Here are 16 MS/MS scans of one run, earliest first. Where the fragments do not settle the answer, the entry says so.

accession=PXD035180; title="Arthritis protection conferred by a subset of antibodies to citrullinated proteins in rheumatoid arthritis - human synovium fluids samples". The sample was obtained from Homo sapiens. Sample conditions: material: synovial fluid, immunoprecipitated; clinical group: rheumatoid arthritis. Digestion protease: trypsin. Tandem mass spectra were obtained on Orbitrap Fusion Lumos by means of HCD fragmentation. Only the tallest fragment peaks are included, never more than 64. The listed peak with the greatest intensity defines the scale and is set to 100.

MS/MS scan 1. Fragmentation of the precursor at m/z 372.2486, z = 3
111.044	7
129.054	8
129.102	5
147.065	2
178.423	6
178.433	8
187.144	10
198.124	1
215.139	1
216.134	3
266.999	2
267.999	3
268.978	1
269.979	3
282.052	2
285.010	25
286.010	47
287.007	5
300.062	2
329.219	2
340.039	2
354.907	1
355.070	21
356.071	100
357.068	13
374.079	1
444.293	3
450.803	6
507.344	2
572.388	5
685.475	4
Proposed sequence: TISKIKGLVR
Probability correct: 90%
Modifications: none
Share of listed intensity explained: 10%
Residues the ladder does not order: S3-K4, G7-R10
Peak labels:
| m/z | ion |
|---|---|
| 444.293 | y4 |
| 572.388 | y5 |
| 685.475 | y6 |
| 450.803 | y8 2+ |
| 507.344 | y9 2+ |
| 215.139 | b2 |
| 187.144 | a2 |

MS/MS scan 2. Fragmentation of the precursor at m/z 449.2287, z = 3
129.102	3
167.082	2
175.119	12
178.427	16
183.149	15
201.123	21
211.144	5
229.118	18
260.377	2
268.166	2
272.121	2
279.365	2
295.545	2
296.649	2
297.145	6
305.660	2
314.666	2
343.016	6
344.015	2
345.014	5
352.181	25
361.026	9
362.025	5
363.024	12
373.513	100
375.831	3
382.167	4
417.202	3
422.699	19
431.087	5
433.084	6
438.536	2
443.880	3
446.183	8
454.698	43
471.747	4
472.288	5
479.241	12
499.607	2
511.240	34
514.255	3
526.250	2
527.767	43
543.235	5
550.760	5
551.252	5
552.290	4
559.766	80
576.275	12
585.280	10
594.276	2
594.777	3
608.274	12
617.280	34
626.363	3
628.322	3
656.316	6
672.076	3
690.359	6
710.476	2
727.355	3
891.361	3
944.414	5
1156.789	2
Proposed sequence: RC[+57.0215]EPIAM[+15.9949]TVPR
Probability correct: 90%
Modifications: carbamidomethylation on C2 and oxidation on M7
Share of listed intensity explained: 8%
Residues the ladder does not order: R1-E3, T8-P10
Peak labels:
| m/z | ion |
|---|---|
| 175.119 | y1 |
| 472.288 | y4 |
| 690.359 | y6 |
| 446.183 | b3 |
| 543.235 | b4 |
| 272.121 | b4 2+ |
| 656.316 | b5 |
| 727.355 | b6 |
| 626.363 | y6-CH4SO |
| 628.322 | a5 |

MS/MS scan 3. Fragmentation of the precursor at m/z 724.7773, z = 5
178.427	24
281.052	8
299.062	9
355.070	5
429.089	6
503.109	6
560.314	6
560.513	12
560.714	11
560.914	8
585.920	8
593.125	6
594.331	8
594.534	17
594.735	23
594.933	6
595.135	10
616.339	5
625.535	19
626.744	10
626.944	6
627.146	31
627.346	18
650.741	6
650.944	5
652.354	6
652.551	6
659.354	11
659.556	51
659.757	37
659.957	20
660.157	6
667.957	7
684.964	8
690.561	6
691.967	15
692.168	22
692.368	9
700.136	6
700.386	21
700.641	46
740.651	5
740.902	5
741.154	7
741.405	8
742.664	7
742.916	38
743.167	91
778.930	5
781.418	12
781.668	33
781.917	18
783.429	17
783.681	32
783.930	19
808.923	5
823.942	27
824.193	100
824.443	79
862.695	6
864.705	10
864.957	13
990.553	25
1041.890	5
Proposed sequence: unknown

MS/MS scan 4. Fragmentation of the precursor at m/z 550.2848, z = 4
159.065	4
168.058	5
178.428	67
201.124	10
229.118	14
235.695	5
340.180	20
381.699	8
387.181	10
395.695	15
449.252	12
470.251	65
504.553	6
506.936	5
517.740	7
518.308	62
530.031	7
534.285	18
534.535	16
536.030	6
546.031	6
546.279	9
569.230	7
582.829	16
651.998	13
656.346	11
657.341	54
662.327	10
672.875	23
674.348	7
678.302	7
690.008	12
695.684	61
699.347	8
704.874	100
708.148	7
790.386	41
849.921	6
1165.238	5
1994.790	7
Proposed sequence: LDNRYQPM[+15.9949]EPNPRVPLSR
Probability correct: 90%
Modifications: oxidation on M8
Share of listed intensity explained: 71%
Residues the ladder does not order: N3-Y5, P10-R18
Peak labels:
| m/z | ion |
|---|---|
| 518.308 | y9 2+ |
| 582.829 | y10 2+ |
| 656.346 | y11 2+ |
| 704.874 | y12 2+ |
| 470.251 | y12 3+ |
| 657.341 | y16 3+ |
| 695.684 | y17 3+ |
| 229.118 | b2 |
| 662.327 | b5 |
| 790.386 | b6 |
| 395.695 | b6 2+ |
| 517.740 | b8 2+ |
| 672.875 | y12-CH4SO 2+ |
| 387.181 | b6-NH3 2+ |
| 201.124 | a2 |
| 534.285 | precursor-CH4SO 4+ |
| 546.031 | precursor-NH3 4+ |
| 534.535 | precursor-CH4SO 4+ iso1 |
| 546.279 | precursor-NH3 4+ iso1 |

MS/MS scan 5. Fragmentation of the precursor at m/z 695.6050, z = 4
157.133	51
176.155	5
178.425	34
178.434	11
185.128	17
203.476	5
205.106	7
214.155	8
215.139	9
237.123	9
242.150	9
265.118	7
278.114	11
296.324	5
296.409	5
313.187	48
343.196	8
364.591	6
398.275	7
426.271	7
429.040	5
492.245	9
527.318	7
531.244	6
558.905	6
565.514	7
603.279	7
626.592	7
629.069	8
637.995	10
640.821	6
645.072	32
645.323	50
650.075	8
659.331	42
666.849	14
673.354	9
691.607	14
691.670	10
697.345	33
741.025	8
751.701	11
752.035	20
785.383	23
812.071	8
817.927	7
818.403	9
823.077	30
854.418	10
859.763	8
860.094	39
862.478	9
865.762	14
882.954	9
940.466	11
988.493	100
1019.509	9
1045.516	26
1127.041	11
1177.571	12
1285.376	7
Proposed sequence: AIQLTYNPDESSKPNM[+15.9949]IDAATLKSR
Probability correct: 90%
Modifications: oxidation on M16
Share of listed intensity explained: 60%
Residues the ladder does not order: A1-I2, P8-E10, S11-K13, P14-R25
Peak labels:
| m/z | ion |
|---|---|
| 666.849 | y12 2+ |
| 817.927 | y15 2+ |
| 988.493 | y18 2+ |
| 659.331 | y18 3+ |
| 1045.516 | y19 2+ |
| 697.345 | y19 3+ |
| 1127.041 | y20 2+ |
| 751.701 | y20 3+ |
| 1177.571 | y21 2+ |
| 785.383 | y21 3+ |
| 823.077 | y22 3+ |
| 865.762 | y23 3+ |
| 185.128 | b2 |
| 313.187 | b3 |
| 426.271 | b4 |
| 527.318 | b5 |
| 673.354 | b6-NH3 |
| 157.133 | a2 |
| 398.275 | a4 |
| 214.155 | int(IQ-CO) |
| 215.139 | int(LT) |
| 237.123 | int(TY-CO) |
| 242.150 | int(IQ) |
| 265.118 | int(TY) |
| 278.114 | int(YN) |
| 343.196 | int(QLT) |
| 492.245 | int(LTYN) |
| 752.035 | y20 3+ iso1 |

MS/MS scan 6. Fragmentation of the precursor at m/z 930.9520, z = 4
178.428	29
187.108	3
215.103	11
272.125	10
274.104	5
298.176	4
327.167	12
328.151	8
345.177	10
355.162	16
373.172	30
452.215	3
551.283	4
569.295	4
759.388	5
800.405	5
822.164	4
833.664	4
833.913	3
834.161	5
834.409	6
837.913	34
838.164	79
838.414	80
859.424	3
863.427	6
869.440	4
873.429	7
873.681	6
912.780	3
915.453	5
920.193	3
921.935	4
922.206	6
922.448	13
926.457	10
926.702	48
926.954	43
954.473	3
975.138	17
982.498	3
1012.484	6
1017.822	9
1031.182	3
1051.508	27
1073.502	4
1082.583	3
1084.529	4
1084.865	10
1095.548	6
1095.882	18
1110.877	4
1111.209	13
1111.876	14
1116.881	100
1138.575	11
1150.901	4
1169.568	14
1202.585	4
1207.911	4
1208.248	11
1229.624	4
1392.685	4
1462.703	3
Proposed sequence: VDGTPVTQGMETTQPSKQSNNKYM[+15.9949]ASSYLTLTAR
Probability correct: 90%
Modifications: oxidation on M24
Share of listed intensity explained: 52%
Residues the ladder does not order: G9-E11, T12-Q14, P15-K22, A25-R34
Peak labels:
| m/z | ion |
|---|---|
| 1082.583 | y10 |
| 1229.624 | y11 |
| 1392.685 | y12 |
| 1138.575 | y20 2+ |
| 759.388 | y20 3+ |
| 869.440 | y23 3+ |
| 975.138 | y26 3+ |
| 1017.822 | y27 3+ |
| 1051.508 | y28 3+ |
| 1084.529 | y29 3+ |
| 1116.881 | y30 3+ |
| 1169.568 | y32 3+ |
| 1207.911 | y33 3+ |
| 215.103 | b2 |
| 272.125 | b3 |
| 373.172 | b4 |
| 569.295 | b6 |
| 355.162 | b4-H2O |
| 452.215 | b5-H2O |
| 551.283 | b6-H2O |
| 187.108 | a2 |
| 345.177 | a4 |
| 926.457 | precursor-H2O 4+ |
| 926.702 | precursor-NH3 4+ |
| 274.104 | int(DGT) |
| 298.176 | int(TPV) |
| 327.167 | int(TQP) |
| 926.954 | precursor-NH3 4+ iso1 |
| 1084.865 | y29 3+ iso1 |
| 1208.248 | y33 3+ iso1 |

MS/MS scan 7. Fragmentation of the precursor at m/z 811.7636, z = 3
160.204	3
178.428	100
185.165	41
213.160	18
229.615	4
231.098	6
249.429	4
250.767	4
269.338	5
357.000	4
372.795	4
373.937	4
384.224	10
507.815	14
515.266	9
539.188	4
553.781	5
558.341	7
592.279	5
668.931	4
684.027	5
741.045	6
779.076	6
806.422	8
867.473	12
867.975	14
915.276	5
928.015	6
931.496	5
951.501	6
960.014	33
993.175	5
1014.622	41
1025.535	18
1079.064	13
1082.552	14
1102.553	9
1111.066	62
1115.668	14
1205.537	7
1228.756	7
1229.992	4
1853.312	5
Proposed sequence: VIGNMGQTM[+15.9949]EQLTPELKSSILK
Probability correct: 90%
Modifications: oxidation on M9
Share of listed intensity explained: 66%
Residues the ladder does not order: V1-I2, T8-Q11, P14-K22
Peak labels:
| m/z | ion |
|---|---|
| 1014.622 | y9 |
| 507.815 | y9 2+ |
| 1115.668 | y10 |
| 558.341 | y10 2+ |
| 1228.756 | y11 |
| 867.473 | y15 2+ |
| 931.496 | y16 2+ |
| 960.014 | y17 2+ |
| 1025.535 | y18 2+ |
| 1082.552 | y19 2+ |
| 1111.066 | y20 2+ |
| 741.045 | y20 3+ |
| 213.160 | b2 |
| 384.224 | b4 |
| 515.266 | b5 |
| 1205.537 | b11 |
| 928.015 | y17-CH4SO 2+ |
| 951.501 | y17-NH3 2+ |
| 1079.064 | y20-CH4SO 2+ |
| 1102.553 | y20-NH3 2+ |
| 185.165 | a2 |
| 867.975 | y15 2+ iso1 |

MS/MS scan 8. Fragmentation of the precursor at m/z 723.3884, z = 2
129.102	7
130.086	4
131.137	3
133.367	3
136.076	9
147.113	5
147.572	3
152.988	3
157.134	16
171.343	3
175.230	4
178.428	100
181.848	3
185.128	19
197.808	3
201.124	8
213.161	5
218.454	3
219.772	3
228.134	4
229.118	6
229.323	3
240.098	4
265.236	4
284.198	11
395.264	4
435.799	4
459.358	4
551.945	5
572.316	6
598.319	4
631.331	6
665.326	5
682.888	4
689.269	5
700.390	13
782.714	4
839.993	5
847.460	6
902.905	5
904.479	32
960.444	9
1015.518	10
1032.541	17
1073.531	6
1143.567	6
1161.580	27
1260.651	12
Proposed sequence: KYGHITPM[+15.9949]AQRK
Probability correct: 60%
Peak labels:
| m/z | ion |
|---|---|
| 147.113 | y1 |
| 847.460 | y7 |
| 700.390 | b6 |
| 1015.518 | b9 |
| 1143.567 | b10 |
| 129.102 | y1-H2O |
| 130.086 | y1-NH3 |
| 136.076 | imm. Y |

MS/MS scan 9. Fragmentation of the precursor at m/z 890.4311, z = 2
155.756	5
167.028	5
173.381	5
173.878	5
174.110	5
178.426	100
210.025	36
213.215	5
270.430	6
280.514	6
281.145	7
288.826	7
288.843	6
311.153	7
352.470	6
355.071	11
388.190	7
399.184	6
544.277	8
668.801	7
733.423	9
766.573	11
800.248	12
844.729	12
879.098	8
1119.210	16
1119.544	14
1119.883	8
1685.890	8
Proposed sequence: unassigned

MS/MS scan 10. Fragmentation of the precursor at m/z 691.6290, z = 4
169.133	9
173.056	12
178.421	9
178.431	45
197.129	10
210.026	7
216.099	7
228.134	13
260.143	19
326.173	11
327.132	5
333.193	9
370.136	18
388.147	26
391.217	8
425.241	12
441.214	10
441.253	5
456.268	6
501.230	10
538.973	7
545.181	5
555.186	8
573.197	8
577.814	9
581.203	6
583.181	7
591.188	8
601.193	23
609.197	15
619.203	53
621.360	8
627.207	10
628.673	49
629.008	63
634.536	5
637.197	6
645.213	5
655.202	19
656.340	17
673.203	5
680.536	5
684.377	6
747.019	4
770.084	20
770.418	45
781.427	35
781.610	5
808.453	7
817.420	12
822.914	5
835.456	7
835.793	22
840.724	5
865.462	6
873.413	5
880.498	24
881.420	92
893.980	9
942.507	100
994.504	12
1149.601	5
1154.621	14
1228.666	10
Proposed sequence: unknown

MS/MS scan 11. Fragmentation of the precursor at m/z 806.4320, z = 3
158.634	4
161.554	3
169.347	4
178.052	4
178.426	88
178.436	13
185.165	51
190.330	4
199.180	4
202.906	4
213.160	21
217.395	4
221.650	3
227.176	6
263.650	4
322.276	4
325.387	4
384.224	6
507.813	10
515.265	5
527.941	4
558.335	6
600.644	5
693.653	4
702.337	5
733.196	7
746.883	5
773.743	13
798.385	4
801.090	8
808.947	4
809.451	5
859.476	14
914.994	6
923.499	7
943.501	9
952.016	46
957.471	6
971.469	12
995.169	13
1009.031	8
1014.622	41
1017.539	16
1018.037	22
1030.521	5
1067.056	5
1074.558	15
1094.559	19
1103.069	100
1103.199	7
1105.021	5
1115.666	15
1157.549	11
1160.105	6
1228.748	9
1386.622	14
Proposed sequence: VIGNMGQTMEQLTPELKSSILK
Probability correct: 90%
Modifications: none
Share of listed intensity explained: 63%
Residues the ladder does not order: V1-I2, M9-Q11, P14-K22
Peak labels:
| m/z | ion |
|---|---|
| 1014.622 | y9 |
| 507.813 | y9 2+ |
| 1115.666 | y10 |
| 558.335 | y10 2+ |
| 1228.748 | y11 |
| 808.947 | y14 2+ |
| 859.476 | y15 2+ |
| 923.499 | y16 2+ |
| 952.016 | y17 2+ |
| 1017.539 | y18 2+ |
| 1074.558 | y19 2+ |
| 1103.069 | y20 2+ |
| 213.160 | b2 |
| 384.224 | b4 |
| 515.265 | b5 |
| 914.994 | y16-NH3 2+ |
| 943.501 | y17-NH3 2+ |
| 1009.031 | y18-NH3 2+ |
| 1094.559 | y20-NH3 2+ |
| 1386.622 | b13-NH3 |
| 185.165 | a2 |
| 199.180 | int(IL-CO) |
| 227.176 | int(IL) |
| 809.451 | y14 2+ iso1 |
| 1018.037 | y18 2+ iso1 |

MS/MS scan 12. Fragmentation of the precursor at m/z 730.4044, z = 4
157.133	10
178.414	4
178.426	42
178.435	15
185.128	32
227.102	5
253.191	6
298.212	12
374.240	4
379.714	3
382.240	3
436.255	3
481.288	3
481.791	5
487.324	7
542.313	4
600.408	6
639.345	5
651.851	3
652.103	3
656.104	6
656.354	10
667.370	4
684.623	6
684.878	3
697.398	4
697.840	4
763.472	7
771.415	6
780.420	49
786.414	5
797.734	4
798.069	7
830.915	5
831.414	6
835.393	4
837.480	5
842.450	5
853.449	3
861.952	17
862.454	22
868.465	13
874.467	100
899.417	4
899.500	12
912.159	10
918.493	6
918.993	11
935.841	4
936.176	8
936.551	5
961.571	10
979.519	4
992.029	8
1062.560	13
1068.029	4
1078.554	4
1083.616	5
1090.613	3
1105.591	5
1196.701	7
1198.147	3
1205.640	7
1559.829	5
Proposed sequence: LAIPEGKQVFLYPEKDEPTYILNIK
Probability correct: 99%
Modifications: none
Share of listed intensity explained: 69%
Residues the ladder does not order: P4-E5, G6-K7, P13-E14, P18-T19, N23-K25
Peak labels:
| m/z | ion |
|---|---|
| 374.240 | y3 |
| 487.324 | y4 |
| 600.408 | y5 |
| 763.472 | y6 |
| 382.240 | y6 2+ |
| 961.571 | y8 |
| 481.288 | y8 2+ |
| 1090.613 | y9 |
| 1205.640 | y10 |
| 667.370 | y11 2+ |
| 1559.829 | y13 |
| 780.420 | y13 2+ |
| 861.952 | y14 2+ |
| 918.493 | y15 2+ |
| 992.029 | y16 2+ |
| 1105.591 | y18 2+ |
| 1198.147 | y20 2+ |
| 874.467 | y22 3+ |
| 656.104 | y22 4+ |
| 912.159 | y23 3+ |
| 935.841 | y24 3+ |
| 185.128 | b2 |
| 298.212 | b3 |
| 837.480 | b8 |
| 936.551 | b9 |
| 1083.616 | b10 |
| 542.313 | b10 2+ |
| 1196.701 | b11 |
| 979.519 | b17 2+ |
| 771.415 | y13-H2O 2+ |
| 157.133 | a2 |
| 227.102 | int(PE) |
| 639.345 | int(PEGKQV) |
| 656.354 | y22 4+ iso1 |
| 862.454 | y14 2+ iso1 |
| 918.993 | y15 2+ iso1 |
| 936.176 | y24 3+ iso1 |

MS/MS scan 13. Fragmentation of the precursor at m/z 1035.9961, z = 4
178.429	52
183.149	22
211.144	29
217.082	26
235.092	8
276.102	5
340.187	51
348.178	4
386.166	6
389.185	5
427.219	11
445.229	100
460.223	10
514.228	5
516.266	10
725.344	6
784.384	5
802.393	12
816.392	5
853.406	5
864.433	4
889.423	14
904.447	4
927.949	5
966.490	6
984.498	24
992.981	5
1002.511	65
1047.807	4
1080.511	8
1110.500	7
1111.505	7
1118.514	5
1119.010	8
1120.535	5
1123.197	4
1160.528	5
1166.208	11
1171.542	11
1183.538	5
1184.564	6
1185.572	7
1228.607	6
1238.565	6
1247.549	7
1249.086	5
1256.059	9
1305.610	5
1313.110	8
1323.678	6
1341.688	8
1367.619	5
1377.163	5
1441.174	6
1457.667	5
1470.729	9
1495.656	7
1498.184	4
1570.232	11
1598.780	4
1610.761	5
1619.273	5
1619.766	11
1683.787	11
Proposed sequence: ESQDKTLSLPELEQQQEQQQEQQQEQVQM[+15.9949]LAPLES
Probability correct: 99%
Modifications: oxidation on M29
Share of listed intensity explained: 68%
Residues the ladder does not order: E1-S2, Q3-L7, P10-E11, E17-Q19, E25-V27, Q28-L30, E34-S35
Peak labels:
| m/z | ion |
|---|---|
| 235.092 | y2 |
| 348.178 | y3 |
| 445.229 | y4 |
| 516.266 | y5 |
| 904.447 | y8 |
| 217.082 | b2 |
| 802.393 | b7 |
| 889.423 | b8 |
| 1002.511 | b9 |
| 1228.607 | b11 |
| 1341.688 | b12 |
| 1470.729 | b13 |
| 1598.780 | b14 |
| 927.949 | b16 2+ |
| 1120.535 | b19 2+ |
| 1184.564 | b20 2+ |
| 1249.086 | b21 2+ |
| 1313.110 | b22 2+ |
| 1441.174 | b24 2+ |
| 1619.273 | b27 2+ |
| 427.219 | y4-H2O |
| 784.384 | b7-H2O |
| 984.498 | b9-H2O |
| 1323.678 | b12-H2O |
| 183.149 | int(LP-CO) |
| 211.144 | int(LP) |
| 276.102 | int(QM[+15.9949]) |
| 340.187 | int(LPE) |
| 386.166 | int(EQQ) |
| 389.185 | int(QM[+15.9949]L) |
| 460.223 | int(QM[+15.9949]LA) |
| 514.228 | int(EQQQ) |
| 725.344 | int(PELEQQ) |
| 1619.766 | b27 2+ iso1 |

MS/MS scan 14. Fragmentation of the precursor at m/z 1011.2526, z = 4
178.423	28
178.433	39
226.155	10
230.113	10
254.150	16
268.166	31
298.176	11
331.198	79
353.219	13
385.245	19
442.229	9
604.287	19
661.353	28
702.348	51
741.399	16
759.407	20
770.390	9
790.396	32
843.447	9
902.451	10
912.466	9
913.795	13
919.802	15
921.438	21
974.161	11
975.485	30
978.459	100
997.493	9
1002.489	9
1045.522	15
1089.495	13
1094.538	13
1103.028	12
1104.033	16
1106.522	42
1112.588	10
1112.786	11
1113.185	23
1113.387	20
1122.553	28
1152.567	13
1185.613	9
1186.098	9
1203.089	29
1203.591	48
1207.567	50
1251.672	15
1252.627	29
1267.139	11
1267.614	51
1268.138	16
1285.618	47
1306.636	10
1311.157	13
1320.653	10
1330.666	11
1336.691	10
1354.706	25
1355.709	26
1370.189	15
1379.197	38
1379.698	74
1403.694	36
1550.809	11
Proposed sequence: ATLVC[+57.0215]TITDFYPGVVTVDWKVDGTPVTQGMETTQPSK
Probability correct: 99%
Modifications: carbamidomethylation on C5
Share of listed intensity explained: 74%
Residues the ladder does not order: A1-V4, C5-I7, T8-D9, G13-V14, W19-T24, T32-Q34, P35-K37
Peak labels:
| m/z | ion |
|---|---|
| 331.198 | y3 |
| 661.353 | y6 |
| 790.396 | y7 |
| 921.438 | y8 |
| 978.459 | y9 |
| 1106.522 | y10 |
| 1207.567 | y11 |
| 604.287 | y11 2+ |
| 1306.636 | y12 |
| 1403.694 | y13 |
| 702.348 | y13 2+ |
| 1045.522 | y19 2+ |
| 1103.028 | y20 2+ |
| 1152.567 | y21 2+ |
| 1203.089 | y22 2+ |
| 1252.627 | y23 2+ |
| 1330.666 | y25 2+ |
| 1379.197 | y26 2+ |
| 919.802 | y26 3+ |
| 974.161 | y27 3+ |
| 385.245 | b4 |
| 759.407 | b7 |
| 975.485 | b9 |
| 1122.553 | b10 |
| 1285.618 | b11 |
| 442.229 | y4-NH3 |
| 1089.495 | y10-NH3 |
| 1370.189 | y26-H2O 2+ |
| 268.166 | b3-H2O |
| 741.399 | b7-H2O |
| 1267.614 | b11-H2O |
| 1311.157 | b24-H2O 2+ |
| 230.113 | int(TQ) |
| 254.150 | int(PGV) |
| 298.176 | int(TPV) |
| 353.219 | int(PGVV) |
| 1203.591 | y22 2+ iso1 |
| 1379.698 | y26 2+ iso1 |

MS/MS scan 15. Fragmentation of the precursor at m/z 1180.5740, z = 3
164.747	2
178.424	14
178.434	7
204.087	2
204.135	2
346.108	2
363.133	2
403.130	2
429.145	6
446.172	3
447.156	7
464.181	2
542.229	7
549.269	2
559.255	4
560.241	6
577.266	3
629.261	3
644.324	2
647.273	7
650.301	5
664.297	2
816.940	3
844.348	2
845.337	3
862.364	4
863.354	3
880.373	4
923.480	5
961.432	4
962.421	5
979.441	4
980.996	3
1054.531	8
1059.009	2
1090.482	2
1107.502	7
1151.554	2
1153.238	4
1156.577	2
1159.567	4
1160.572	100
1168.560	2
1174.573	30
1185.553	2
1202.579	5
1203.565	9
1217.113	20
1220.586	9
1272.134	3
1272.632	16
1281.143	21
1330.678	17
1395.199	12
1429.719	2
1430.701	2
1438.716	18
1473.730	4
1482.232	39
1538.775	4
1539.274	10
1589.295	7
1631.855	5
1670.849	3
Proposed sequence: QSM[+15.9949]TLSSEVQIPDFDVDLGTILRVNDESTEGK
Probability correct: 90%
Modifications: oxidation on M3
Share of listed intensity explained: 85%
Residues the ladder does not order: Q1-M3, P12-D13, V16-D17, L18-D26, E27-E30, G31-K32
Peak labels:
| m/z | ion |
|---|---|
| 204.135 | y2 |
| 650.301 | y6 |
| 1631.855 | y15 |
| 923.480 | y17 2+ |
| 980.996 | y18 2+ |
| 1054.531 | y19 2+ |
| 1160.572 | y21 2+ |
| 1217.113 | y22 2+ |
| 1281.143 | y23 2+ |
| 1330.678 | y24 2+ |
| 1395.199 | y25 2+ |
| 1438.716 | y26 2+ |
| 1482.232 | y27 2+ |
| 1538.775 | y28 2+ |
| 1589.295 | y29 2+ |
| 363.133 | b3 |
| 464.181 | b4 |
| 577.266 | b5 |
| 664.297 | b6 |
| 880.373 | b8 |
| 979.441 | b9 |
| 1107.502 | b10 |
| 1220.586 | b11 |
| 1272.134 | y23-H2O 2+ |
| 1429.719 | y26-H2O 2+ |
| 1473.730 | y27-NH3 2+ |
| 346.108 | b3-NH3 |
| 446.172 | b4-H2O |
| 447.156 | b4-NH3 |
| 559.255 | b5-H2O |
| 560.241 | b5-NH3 |
| 647.273 | b6-NH3 |
| 862.364 | b8-H2O |
| 863.354 | b8-NH3 |
| 961.432 | b9-H2O |
| 962.421 | b9-NH3 |
| 1090.482 | b10-NH3 |
| 1202.579 | b11-H2O |
| 1203.565 | b11-NH3 |
| 1272.632 | b23-H2O 2+ |
| 549.269 | a5 |
| 1174.573 | precursor-H2O 3+ |
| 1539.274 | y28 2+ iso1 |

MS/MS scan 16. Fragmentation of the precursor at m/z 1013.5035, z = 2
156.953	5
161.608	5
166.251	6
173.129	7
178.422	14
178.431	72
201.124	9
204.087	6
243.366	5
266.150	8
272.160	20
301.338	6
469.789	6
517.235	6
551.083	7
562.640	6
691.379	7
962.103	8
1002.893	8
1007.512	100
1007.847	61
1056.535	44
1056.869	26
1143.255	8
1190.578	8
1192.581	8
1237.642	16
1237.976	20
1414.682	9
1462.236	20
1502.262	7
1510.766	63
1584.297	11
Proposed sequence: unknown